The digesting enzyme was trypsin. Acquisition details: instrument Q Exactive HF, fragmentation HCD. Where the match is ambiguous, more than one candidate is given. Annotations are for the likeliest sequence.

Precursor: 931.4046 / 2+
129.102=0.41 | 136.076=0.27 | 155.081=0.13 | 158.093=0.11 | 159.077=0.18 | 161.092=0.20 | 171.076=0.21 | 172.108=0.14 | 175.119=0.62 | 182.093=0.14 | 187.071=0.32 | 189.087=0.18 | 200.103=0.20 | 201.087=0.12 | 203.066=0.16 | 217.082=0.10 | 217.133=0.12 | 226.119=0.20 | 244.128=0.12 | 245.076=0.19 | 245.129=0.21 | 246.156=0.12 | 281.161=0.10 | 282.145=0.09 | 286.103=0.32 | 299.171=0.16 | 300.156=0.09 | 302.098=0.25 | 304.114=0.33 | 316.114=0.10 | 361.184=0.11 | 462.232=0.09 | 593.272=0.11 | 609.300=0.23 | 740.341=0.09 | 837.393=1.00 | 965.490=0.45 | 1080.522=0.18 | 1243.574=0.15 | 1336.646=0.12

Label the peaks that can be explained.
y1	175.119
y3	361.184
y4	462.232
y5	593.272
y6	740.341
y7	837.393
y8	965.490
y9	1080.522
y10	1243.574
b2	189.087
b3	304.114
y1-NH3	158.093
b2-H2O	171.076
b3-H2O	286.103
a2	161.092
internal TG	159.077
internal DA	187.071
internal SD	203.066
internal DE-CO	217.082
internal PF-CO	217.133
internal DK	244.128
internal DE	245.076
internal PF	245.129
internal DAD	302.098
internal ADE	316.114
imm Y	136.076

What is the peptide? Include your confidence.
TSDADEYDKPFMTGER
Match confidence: near certain, 99%

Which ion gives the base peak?
Peak at m/z 837.393, assigned y7: the last 7 residues (PFMTGER), charge 1+.